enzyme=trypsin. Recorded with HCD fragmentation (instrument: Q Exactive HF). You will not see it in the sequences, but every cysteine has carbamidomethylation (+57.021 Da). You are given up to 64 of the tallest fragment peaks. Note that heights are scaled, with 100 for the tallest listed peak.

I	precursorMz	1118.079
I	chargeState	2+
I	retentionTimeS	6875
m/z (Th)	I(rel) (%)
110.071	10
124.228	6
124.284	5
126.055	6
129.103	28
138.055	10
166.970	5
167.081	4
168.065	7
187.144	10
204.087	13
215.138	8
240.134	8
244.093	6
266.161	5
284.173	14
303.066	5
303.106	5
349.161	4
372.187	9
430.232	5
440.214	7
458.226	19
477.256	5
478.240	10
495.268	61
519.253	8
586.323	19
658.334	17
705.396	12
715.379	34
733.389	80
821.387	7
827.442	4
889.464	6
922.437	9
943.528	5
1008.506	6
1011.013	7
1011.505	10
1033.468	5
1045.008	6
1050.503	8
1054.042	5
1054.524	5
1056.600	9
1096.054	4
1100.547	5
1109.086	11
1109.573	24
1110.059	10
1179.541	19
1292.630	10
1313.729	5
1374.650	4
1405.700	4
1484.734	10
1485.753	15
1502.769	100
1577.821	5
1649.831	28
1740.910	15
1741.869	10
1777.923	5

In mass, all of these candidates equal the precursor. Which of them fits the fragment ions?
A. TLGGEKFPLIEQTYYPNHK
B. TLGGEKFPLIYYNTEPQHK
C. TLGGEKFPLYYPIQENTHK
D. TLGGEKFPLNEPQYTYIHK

TLGGEKFPLIEQTYYPNHK (A).

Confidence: confident
What each peak is: immonium H = 110.071, y1-H2O+ = 129.103, a2+ = 187.144, b2+ = 215.138, int(GGE) = 244.093, y2-H2O+ = 266.161, y2+ = 284.173, int(PNH) = 349.161, int(GGEK) = 372.187, a5+ = 430.232, b5-H2O+ = 440.214, b5+ = 458.226, y4-H2O+ = 477.256, y4-NH3+ = 478.240, y4+ = 495.268, b6+ = 586.323, y5+ = 658.334, a7+ = 705.396, b7-H2O+ = 715.379, b7+ = 733.389, y6+ = 821.387, y14++ = 889.464, y7+ = 922.437, b9+ = 943.528, y17++ = 1011.013, y8-NH3+ = 1033.468, b18++ = 1045.008, y8+ = 1050.503, b10+ = 1056.600, precursor-H2O++ = 1109.086, precursor-NH3++ = 1109.573, y9+ = 1179.541, y10+ = 1292.630, b12+ = 1313.729, y11+ = 1405.700, y12-H2O+ = 1484.734, y12-NH3+ = 1485.753, y12+ = 1502.769, b14+ = 1577.821, y13+ = 1649.831, b15+ = 1740.910, y14+ = 1777.923